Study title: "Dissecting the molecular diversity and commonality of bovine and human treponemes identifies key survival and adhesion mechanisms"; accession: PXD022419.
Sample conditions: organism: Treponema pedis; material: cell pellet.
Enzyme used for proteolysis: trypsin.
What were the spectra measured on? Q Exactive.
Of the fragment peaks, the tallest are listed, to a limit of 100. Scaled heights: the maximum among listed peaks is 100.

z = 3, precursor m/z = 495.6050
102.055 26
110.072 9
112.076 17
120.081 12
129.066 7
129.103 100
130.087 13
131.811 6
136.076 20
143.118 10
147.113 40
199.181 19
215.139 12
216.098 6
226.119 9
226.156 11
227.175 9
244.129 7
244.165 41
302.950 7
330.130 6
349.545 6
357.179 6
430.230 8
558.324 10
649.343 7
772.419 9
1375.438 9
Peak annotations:
mz,ion
102.055,Imm-E
129.103,y1-H2O
130.087,y1-NH3
147.113,y1
226.119,b2-NH3
226.156,y2-H2O
244.165,y2
330.130,EAE internal
357.179,NEL internal
430.230,y4
558.324,y5
Suggested sequence: KNELEAEIKDAPK
Estimated confidence: 90%
Other possibilities: none found
PTMs: none | Elemental formula: C64H109N17O23 | Bond coverage: 4 of 12 | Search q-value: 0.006 | Residues whose order the peaks leave open: K1-I8, D10-A11